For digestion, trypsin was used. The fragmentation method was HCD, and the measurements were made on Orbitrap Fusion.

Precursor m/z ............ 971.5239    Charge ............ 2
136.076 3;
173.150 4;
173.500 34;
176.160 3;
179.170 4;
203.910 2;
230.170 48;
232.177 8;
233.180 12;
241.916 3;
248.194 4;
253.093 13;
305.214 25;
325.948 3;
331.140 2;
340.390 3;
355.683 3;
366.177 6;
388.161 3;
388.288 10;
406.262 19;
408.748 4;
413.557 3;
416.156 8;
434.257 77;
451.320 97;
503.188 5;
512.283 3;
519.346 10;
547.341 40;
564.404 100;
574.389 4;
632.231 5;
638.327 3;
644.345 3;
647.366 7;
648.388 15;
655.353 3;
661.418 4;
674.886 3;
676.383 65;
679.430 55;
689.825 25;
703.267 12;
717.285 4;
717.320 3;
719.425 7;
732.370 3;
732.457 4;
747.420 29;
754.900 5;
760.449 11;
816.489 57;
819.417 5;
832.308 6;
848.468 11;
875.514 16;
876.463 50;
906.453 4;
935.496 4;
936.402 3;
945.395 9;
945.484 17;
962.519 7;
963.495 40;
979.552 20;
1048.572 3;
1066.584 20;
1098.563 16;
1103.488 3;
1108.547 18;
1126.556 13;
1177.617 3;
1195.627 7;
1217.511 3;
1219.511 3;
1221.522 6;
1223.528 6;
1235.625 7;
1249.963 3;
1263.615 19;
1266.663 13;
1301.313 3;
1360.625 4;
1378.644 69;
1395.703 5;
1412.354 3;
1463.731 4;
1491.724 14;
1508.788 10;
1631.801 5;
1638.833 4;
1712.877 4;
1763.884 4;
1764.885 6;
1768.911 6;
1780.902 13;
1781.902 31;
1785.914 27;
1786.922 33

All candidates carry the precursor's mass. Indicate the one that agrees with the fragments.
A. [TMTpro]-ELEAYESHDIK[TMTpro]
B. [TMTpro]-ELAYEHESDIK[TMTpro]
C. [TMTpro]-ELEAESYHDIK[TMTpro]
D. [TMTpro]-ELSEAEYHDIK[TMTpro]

C
Match counts for b and y ions: 18 for A, 12 for B, 22 for C and 16 for D.

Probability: 0.99
Peak identities: imm Y = 136.076 | int. HD = 253.093 | intact tag = 305.214 | int. HDI = 366.177 | int. SYH = 388.161 | a1 = 406.262 | int. YHD = 416.156 | b1 = 434.257 | y1 = 451.320 | int. SYHD = 503.188 | a2 = 519.346 | b2 = 547.341 | y2 = 564.404 | a3 = 648.388 | y3-H2O = 661.418 | b3 = 676.383 | y3 = 679.430 | b9^2 = 689.825 | a4 = 719.425 | b4 = 747.420 | y10^2 = 754.900 | y4 = 816.489 | a5 = 848.468 | b5 = 876.463 | a6 = 935.496 | b6-H2O = 945.484 | precursor-H2O^2 = 962.519 | b6 = 963.495 | y5 = 979.552 | y6-H2O = 1048.572 | y6 = 1066.584 | a7 = 1098.563 | b7-H2O = 1108.547 | b7 = 1126.556 | y7-H2O = 1177.617 | y7 = 1195.627 | a8 = 1235.625 | b8 = 1263.615 | y8 = 1266.663 | b9-H2O = 1360.625 | b9 = 1378.644 | y9 = 1395.703 | a10 = 1463.731 | b10 = 1491.724 | y10 = 1508.788